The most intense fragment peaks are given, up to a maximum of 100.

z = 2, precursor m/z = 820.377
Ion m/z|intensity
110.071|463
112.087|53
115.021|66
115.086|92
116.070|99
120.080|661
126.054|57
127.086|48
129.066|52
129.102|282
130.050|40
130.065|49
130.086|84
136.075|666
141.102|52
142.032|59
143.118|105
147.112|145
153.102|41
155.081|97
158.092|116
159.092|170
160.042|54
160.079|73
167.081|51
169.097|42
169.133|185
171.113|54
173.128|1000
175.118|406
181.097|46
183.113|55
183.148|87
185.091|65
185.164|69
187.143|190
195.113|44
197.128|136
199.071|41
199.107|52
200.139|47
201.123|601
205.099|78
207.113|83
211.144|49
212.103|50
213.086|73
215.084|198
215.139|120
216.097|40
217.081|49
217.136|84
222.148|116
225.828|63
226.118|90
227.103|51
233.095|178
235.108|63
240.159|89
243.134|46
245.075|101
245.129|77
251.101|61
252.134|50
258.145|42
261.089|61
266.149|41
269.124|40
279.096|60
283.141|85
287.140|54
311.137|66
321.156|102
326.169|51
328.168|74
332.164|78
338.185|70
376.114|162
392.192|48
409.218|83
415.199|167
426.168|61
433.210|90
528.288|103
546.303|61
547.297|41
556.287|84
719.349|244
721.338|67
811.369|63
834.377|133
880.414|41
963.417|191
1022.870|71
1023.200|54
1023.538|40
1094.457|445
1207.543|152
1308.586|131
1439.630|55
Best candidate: SLMTIMEDYFAYR (0.99)
Modified residues: none
Formula: C74H110N16O22S2
Calculated mass: 1638.7422 Da
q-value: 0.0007
Source protein: SWI/SNF-related matrix-associated actin-dependent regulator of chromatin subfamily A member 4 (SMARCA4, P51532)
Order not fixed by the main ion series: S1-L2
Matched peaks:
175.118: y1
338.185: y2
409.218: y3
556.287: y4
719.349: y5
834.377: y6
963.417: y7
1094.457: y8
1207.543: y9
1308.586: y10
1439.630: y11
201.123: b2
332.164: b3
433.210: b4
158.092: y1-NH3
321.156: y2-NH3
392.192: y3-NH3
183.113: b2-H2O
415.199: b4-H2O
528.288: b5-H2O
173.128: a2
811.369: prec-H2O^2+
187.143: internal TI-CO
197.128: internal TI-H2O
205.099: internal MT-CO
207.113: internal AY-CO
215.084: internal MT-H2O
215.139: internal TI
217.081: internal ED-CO
217.136: internal LM-CO
233.095: internal MT
235.108: internal AY
245.075: internal ED
245.129: internal LM
251.101: internal DY-CO
261.089: internal ME
279.096: internal DY
283.141: internal YF-CO
311.137: internal YF
376.114: internal MED
426.168: internal DYF
112.087: immonium R-NH3
120.080: immonium F
136.075: immonium Y

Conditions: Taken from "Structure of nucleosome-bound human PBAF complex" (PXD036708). Source species: Homo sapiens. Structural study of the recombinant 13-subunit human PBAF chromatin remodeling complex bound to an in vitro acetylated nucleosome in the ADP-BeF3 state. Cross-linking mass spectrometry of the PBAF-nucleosome complex supported cryo-EM model building; the three runs are repeat injections of one cross-linked sample. Cleaved with trypsin. Which instrument and fragmentation? Q Exactive and HCD.